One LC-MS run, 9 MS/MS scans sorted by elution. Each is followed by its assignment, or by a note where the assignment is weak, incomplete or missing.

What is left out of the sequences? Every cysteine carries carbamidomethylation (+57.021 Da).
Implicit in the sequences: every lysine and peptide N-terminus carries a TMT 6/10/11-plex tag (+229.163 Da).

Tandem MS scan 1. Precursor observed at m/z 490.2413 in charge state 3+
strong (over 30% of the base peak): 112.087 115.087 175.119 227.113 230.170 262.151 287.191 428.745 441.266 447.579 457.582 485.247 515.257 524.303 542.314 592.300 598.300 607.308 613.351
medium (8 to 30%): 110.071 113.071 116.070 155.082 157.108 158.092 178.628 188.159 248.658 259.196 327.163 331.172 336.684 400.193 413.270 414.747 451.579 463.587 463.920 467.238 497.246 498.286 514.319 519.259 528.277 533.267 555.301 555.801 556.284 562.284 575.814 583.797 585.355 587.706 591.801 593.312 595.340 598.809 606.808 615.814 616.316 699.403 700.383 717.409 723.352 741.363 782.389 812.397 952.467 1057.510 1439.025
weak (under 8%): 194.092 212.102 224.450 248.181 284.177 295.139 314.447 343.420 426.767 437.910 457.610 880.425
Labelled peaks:
- 112.087: imm(R-NH3)
- 157.108: y(1)-H2O
- 158.092: y(1)-NH3
- 175.119: y(1)
- 230.170: tag ion
- 259.196: a(1)
- 262.151: y(2)
- 287.191: b(1)
- 327.163: internal-PGTA
- 331.172: y(3)-H3PO4
- 413.270: a(3)
- 428.745: b(7)^2
- 441.266: b(3)
- 457.582: parent-H3PO4^3
- 514.319: a(4)
- 515.257: y(5)-H3PO4
- 524.303: b(4)-H2O
- 542.314: b(4)
- 555.301: b(10)-H3PO4^2
- 585.355: a(5)
- 595.340: b(5)-H2O
- 598.809: b(11)-H3PO4^2
- 613.351: b(5)
- 700.383: b(6)
Assignment: GPGTASRPSS(ph)SR, probability 90%; else GPGTASRPS(ph)SSR, probability 5%

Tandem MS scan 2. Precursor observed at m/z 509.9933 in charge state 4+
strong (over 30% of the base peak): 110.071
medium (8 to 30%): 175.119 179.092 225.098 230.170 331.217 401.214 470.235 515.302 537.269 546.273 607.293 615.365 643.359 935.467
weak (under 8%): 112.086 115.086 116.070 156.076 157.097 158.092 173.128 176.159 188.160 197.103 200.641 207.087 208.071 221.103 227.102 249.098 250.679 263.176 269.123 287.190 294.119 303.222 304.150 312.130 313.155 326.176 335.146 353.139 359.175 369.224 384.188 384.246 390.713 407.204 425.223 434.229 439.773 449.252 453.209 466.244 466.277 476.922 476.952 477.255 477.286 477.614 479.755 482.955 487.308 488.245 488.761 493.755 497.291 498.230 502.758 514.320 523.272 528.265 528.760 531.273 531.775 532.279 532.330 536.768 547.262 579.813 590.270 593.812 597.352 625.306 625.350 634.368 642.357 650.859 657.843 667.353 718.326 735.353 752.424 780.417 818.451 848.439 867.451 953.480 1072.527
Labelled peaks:
- 110.071: imm(H)
- 112.086: imm(R-NH3)
- 158.092: y(1)-NH3
- 175.119: y(1)
- 197.103: internal-HS-CO
- 207.087: internal-HS-H2O
- 225.098: internal-HS
- 227.102: internal-PE
- 230.170: tag ion
- 294.119: internal-SHS-H2O
- 303.222: a(1)
- 304.150: y(5)-H3PO4^2
- 312.130: internal-SHS
- 331.217: b(1)
- 353.139: y(5)^2
- 384.188: y(3)-NH3
- 390.713: b(5)^2
- 401.214: y(3)
- 425.223: b(6)-H2O^2
- 434.229: b(6)^2
- 470.235: y(4)-H3PO4
- 487.308: a(3)
- 493.755: b(7)-H2O^2
- 497.291: b(3)-H2O
- 502.758: b(7)^2
- 515.302: b(3)
- 536.768: y(9)-H3PO4^2
- 537.269: b(8)-H2O^2
- 546.273: b(8)^2
- 593.812: b(9)-H2O^2
- 607.293: y(5)-H3PO4
- 615.365: a(4)
- 625.350: b(4)-H2O
- 643.359: b(4)
- 657.843: b(10)-H2O^2
- 735.353: y(6)-H3PO4
- 752.424: a(5)
- 780.417: b(5)
- 848.439: y(7)-H3PO4
- 867.451: b(6)
- 935.467: y(8)-H3PO4
- 1072.527: y(9)-H3PO4
Assignment: TPSQHSHSIQHS(ph)PER, probability 90%; else TPSQHSHS(ph)IQHSPER, probability 10%

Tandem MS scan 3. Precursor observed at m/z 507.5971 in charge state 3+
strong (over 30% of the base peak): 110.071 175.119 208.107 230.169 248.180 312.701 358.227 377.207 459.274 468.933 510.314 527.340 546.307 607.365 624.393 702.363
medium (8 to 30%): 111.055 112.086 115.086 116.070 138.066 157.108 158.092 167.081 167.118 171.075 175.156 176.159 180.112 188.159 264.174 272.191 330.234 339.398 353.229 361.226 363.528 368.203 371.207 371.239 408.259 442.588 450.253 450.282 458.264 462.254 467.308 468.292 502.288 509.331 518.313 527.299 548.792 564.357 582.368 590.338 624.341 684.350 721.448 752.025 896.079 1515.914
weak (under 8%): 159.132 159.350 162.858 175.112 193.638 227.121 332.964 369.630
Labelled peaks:
- 112.086: imm(R-NH3)
- 157.108: y(1)-H2O
- 158.092: y(1)-NH3
- 175.119: y(1)
- 230.169: tag ion
- 264.174: y(4)^2
- 312.701: y(5)^2
- 330.234: a(1)
- 353.229: internal-PVR
- 358.227: b(1)
- 361.226: y(6)^2
- 450.282: internal-PPVR
- 459.274: b(2)
- 509.331: y(4)-H2O
- 510.314: y(4)-NH3
- 518.313: a(3)
- 527.340: y(4)
- 546.307: b(3)
- 607.365: y(5)-NH3
- 624.393: y(5)
- 702.363: b(5)-H3PO4
- 721.448: y(6)
Assignment: QTSSS(ph)PPPVRR, probability 70%; else QTSS(ph)SPPPVRR, probability 25%

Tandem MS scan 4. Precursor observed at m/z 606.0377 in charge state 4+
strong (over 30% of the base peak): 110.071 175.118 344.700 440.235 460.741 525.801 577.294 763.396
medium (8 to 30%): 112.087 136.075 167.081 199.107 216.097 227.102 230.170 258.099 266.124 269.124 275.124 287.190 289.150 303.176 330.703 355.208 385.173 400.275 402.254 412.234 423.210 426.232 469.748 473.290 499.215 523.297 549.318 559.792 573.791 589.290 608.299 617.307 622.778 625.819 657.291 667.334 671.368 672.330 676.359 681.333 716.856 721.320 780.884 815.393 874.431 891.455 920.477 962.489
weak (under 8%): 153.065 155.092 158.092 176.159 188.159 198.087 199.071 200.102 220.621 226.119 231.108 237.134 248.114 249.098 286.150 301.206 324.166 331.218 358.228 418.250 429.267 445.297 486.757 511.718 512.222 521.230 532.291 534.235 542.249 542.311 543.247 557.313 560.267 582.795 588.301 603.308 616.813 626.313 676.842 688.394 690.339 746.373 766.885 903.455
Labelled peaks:
- 110.071: imm(H)
- 112.087: imm(R-NH3)
- 136.075: imm(Y)
- 158.092: y(1)-NH3
- 175.118: y(1)
- 198.087: internal-SQ-H2O
- 199.107: internal-PE-CO
- 200.102: internal-QA
- 216.097: internal-SQ
- 220.621: y(3)^2
- 227.102: internal-PE
- 230.170: tag ion
- 237.134: internal-VH
- 266.124: internal-HQ
- 275.124: internal-HH
- 286.150: y(2)-NH3
- 289.150: y(4)^2
- 303.176: y(2)
- 324.166: internal-SVH
- 331.218: b(1)
- 344.700: b(4)^2
- 418.250: b(2)
- 423.210: y(3)-NH3
- 426.232: b(5)^2
- 440.235: y(3)
- 460.741: b(6)-H3PO4^2
- 532.291: b(3)
- 560.267: y(4)-NH3
- 573.791: b(8)-H3PO4^2
- 577.294: y(4)
- 589.290: y(10)^2
- 617.307: b(9)-H3PO4^2
- 622.778: b(8)^2
- 657.291: b(9)-H2O^2
- 671.368: b(4)-NH3
- 676.359: y(5)
- 681.333: b(10)-H3PO4^2
- 688.394: b(4)
- 716.856: b(11)-H3PO4^2
- 721.320: b(10)-H2O^2
- 746.373: y(6)-NH3
- 763.396: y(6)
- 780.884: b(12)-H3PO4^2
- 874.431: y(7)-NH3
- 891.455: y(7)
- 920.477: b(6)-H3PO4
- 962.489: y(8)
Assignment: TSNRYS(ph)PESQAQSVHHQR, probability 99%

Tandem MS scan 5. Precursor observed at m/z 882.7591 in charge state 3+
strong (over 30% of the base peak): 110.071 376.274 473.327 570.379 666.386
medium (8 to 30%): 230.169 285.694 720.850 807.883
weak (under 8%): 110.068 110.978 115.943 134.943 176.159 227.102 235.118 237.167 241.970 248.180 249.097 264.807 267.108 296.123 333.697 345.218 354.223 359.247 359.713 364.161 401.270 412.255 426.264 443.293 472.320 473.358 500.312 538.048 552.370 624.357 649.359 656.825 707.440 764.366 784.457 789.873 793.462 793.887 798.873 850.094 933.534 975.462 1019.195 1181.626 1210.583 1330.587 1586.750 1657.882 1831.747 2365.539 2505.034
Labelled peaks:
- 110.071: imm(H)
- 227.102: internal-PE
- 230.169: tag ion
- 235.118: internal-HP
- 237.167: y(2)^2
- 249.097: internal-EH-H2O
- 267.108: internal-EH
- 285.694: y(3)^2
- 333.697: b(5)-H3PO4^2
- 354.223: y(4)^2
- 359.247: y(1)-NH3
- 364.161: internal-PEH
- 376.274: y(1)
- 426.264: b(2)-NH3
- 443.293: b(2)
- 472.320: a(3)
- 473.327: y(2)
- 500.312: b(3)
- 552.370: y(3)-H2O
- 570.379: y(3)
- 666.386: b(5)-H3PO4
- 707.440: y(4)
- 720.850: b(13)-H3PO4^2
- 764.366: b(5)
- 807.883: b(15)-H3PO4^2
- 933.534: y(6)
Assignment: GRGPS(ph)PEGSSSTESSPEHPPK at M+1, probability 95%

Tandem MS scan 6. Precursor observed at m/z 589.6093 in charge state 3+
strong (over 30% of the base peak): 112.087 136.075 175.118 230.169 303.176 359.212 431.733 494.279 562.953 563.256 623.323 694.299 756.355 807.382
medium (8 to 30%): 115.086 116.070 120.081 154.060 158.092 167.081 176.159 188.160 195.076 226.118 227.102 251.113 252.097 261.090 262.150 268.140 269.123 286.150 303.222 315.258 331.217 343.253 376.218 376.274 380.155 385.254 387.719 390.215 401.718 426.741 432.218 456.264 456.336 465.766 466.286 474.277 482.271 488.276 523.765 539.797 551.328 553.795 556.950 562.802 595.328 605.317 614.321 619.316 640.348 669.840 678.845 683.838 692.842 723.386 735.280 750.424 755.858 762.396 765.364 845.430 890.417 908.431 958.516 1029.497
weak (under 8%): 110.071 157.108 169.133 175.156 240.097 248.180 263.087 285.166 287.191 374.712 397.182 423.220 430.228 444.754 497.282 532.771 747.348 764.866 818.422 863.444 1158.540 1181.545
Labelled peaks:
- 112.087: imm(R-NH3)
- 136.075: imm(Y)
- 157.108: y(1)-H2O
- 158.092: y(1)-NH3
- 175.118: y(1)
- 230.169: tag ion
- 261.090: internal-ME
- 263.087: internal-MM
- 285.166: y(2)-H2O
- 286.150: y(2)-NH3
- 303.176: y(2)
- 303.222: a(1)
- 331.217: b(1)
- 390.215: b(4)^2
- 431.733: b(5)-H3PO4^2
- 432.218: y(3)
- 466.286: a(2)
- 488.276: b(6)-H3PO4^2
- 494.279: b(2)
- 523.765: y(8)-H3PO4^2
- 553.795: b(7)-H3PO4^2
- 556.950: parent-H3PO4^3
- 563.256: y(4)
- 595.328: a(3)
- 605.317: b(3)-H2O
- 619.316: b(8)-H3PO4^2
- 623.323: b(3)
- 683.838: b(9)-H3PO4^2
- 694.299: y(5)
- 762.396: b(4)-NH3
- 807.382: y(6)
- 890.417: y(7)-H3PO4
Assignment: TYERT(ph)LMMEQR, probability 99%

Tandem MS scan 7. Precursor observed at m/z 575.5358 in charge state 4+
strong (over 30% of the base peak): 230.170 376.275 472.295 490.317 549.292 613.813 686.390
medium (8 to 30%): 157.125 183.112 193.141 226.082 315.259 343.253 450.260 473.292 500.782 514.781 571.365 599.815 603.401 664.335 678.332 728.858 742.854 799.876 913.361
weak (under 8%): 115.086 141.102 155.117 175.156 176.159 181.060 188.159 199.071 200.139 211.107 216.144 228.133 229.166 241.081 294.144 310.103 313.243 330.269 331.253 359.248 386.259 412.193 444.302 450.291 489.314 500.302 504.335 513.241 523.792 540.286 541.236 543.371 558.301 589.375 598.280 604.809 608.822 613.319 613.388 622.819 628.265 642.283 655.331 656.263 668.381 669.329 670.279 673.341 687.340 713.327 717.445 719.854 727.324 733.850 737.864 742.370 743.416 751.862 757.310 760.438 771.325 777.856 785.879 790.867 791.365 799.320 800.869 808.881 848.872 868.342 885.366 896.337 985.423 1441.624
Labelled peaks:
- 200.139: internal-NL-CO
- 228.133: internal-NL
- 230.170: tag ion
- 315.259: a(1)
- 343.253: b(1)
- 359.248: y(1)-NH3
- 376.275: y(1)
- 444.302: a(2)
- 450.260: b(6)^2
- 472.295: b(2)
- 473.292: y(2)-NH3
- 490.317: y(2)
- 514.781: b(7)^2
- 543.371: a(3)
- 549.292: b(8)-H3PO4^2
- 571.365: b(3)
- 598.280: b(8)^2
- 603.401: y(3)
- 613.813: b(9)-H3PO4^2
- 668.381: b(4)-H2O
- 678.332: b(10)-H3PO4^2
- 686.390: b(4)
- 717.445: y(4)
- 727.324: b(10)^2
- 742.854: b(11)-H3PO4^2
- 743.416: b(5)
- 799.876: b(12)-H3PO4^2
- 848.872: b(12)^2
Assignment: LEVN(deam)GRES(ph)EEENLNK, probability 90%

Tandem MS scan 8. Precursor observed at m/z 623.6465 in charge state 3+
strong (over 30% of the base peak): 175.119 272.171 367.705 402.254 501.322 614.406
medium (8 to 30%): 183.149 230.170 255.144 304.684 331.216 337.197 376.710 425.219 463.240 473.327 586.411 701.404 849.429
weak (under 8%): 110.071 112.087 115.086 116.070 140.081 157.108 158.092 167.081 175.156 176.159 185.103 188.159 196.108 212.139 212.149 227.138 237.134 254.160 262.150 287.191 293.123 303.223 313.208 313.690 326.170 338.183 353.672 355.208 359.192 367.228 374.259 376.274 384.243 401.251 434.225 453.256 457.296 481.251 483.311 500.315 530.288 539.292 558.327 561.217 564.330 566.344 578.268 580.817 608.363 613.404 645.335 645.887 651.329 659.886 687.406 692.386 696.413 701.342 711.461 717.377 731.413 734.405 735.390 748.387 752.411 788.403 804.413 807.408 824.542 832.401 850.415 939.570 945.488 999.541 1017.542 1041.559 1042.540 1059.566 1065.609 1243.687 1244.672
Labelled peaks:
- 112.087: imm(R-NH3)
- 157.108: y(1)-H2O
- 158.092: y(1)-NH3
- 175.119: y(1)
- 230.170: tag ion
- 254.160: y(2)-H2O
- 255.144: y(2)-NH3
- 272.171: y(2)
- 303.223: a(1)
- 304.684: y(5)-H3PO4^2
- 326.170: internal-PIN(deam)
- 331.216: b(1)
- 353.672: y(5)^2
- 355.208: y(3)-H3PO4
- 374.259: a(2)
- 384.243: b(2)-H2O
- 402.254: b(2)
- 473.327: a(3)
- 483.311: b(3)-H2O
- 501.322: b(3)
- 586.411: a(4)
- 608.363: y(5)-H3PO4
- 614.406: b(4)
- 659.886: b(11)-H3PO4^2
- 711.461: b(5)
- 824.542: b(6)
- 939.570: b(7)
- 1065.609: b(9)-H3PO4
Assignment: TAVIPIN(deam)GS(ph)PRT(ph)PR, probability 90%

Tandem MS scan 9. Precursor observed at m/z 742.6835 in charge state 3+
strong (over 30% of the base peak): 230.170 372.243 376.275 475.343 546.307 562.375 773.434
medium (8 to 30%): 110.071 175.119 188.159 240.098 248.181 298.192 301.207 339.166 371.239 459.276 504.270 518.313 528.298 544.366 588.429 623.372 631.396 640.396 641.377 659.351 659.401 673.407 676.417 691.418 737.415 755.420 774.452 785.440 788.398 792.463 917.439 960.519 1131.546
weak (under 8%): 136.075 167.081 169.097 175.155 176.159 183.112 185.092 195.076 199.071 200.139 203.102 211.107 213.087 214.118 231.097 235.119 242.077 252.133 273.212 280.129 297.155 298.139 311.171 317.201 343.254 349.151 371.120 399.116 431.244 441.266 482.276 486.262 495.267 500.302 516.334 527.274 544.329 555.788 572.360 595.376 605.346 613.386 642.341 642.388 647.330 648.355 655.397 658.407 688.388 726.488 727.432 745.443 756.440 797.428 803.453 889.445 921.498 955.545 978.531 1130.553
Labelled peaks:
- 230.170: tag ion
- 273.212: a(1)
- 301.207: b(1)
- 372.243: b(2)
- 376.275: y(1)
- 441.266: b(3)-H2O
- 459.276: b(3)
- 475.343: y(2)
- 518.313: a(4)
- 528.298: b(4)-H2O
- 544.366: y(3)-H2O
- 546.307: b(4)
- 562.375: y(3)
- 641.377: b(5)-H2O
- 673.407: y(4)-H2O
- 691.418: y(4)
- 745.443: a(6)
- 755.420: b(6)-H2O
- 773.434: b(6)
- 774.452: y(5)-H3PO4
- 955.545: b(8)-H3PO4
- 960.519: y(7)-H3PO4
Assignment: AASSLNLS(ph)N(deam)GET(ph)ESVK, probability 70%; else AASSLNLS(ph)NGET(ph)ESVK at M+1, probability 15%

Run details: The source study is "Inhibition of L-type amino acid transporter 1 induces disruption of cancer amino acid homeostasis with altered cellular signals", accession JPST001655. The sample is from Homo sapiens. Recorded for this sample: material: biliary tract cancer cells; strain: KKU-055; time: 30 min; extract: Fe(III)-IMAC phosphopeptide enrichment. Proteins were digested with trypsin. Analysis was carried out on Q Exactive.